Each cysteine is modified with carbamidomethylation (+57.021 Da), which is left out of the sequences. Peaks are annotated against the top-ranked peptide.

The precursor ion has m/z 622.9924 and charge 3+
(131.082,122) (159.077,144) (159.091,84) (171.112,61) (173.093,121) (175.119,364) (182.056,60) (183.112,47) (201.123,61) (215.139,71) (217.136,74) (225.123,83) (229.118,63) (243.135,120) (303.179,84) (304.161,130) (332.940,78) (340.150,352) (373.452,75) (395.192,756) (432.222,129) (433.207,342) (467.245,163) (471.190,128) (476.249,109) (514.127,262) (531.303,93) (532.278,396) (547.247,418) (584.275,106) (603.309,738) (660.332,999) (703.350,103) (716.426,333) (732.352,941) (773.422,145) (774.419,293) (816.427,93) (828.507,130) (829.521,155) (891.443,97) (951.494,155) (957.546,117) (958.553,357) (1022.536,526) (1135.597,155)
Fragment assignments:
mz,ion
175.119,y1
304.161,y2
433.207,y3
532.278,y4
603.309,y5
732.352,y6
159.077,b2
951.494,b9
476.249,b9++
1022.536,b10
1135.597,b11
467.245,b9-H2O++
131.082,a2
171.112,int. AV
183.112,int. SI-H2O
201.123,int. SI
215.139,int. LE-CO
225.123,int. LE-H2O
229.118,int. LD
243.135,int. LE
Top candidate: SASINHLLDALEAVEER
How sure: confident, 99%
Could also be: n/a
Calculated monoisotopic mass: 1865.9483 Da
Precursor mass error: +3.8 ppm
Share of listed intensity explained: 46%
Protein's organism: Mus musculus
Neutral mass: 1865.955 Da
Order not fixed by the main ion series: S1-A2, S3-D9

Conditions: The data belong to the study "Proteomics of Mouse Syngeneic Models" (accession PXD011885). The sample is from Mus musculus. Recorded for this sample: strain: EMT6; tumor type: breast cancer; extract: membrane-enriched fraction. Protease used: trypsin. Instrument: Q Exactive; fragmentation: HCD.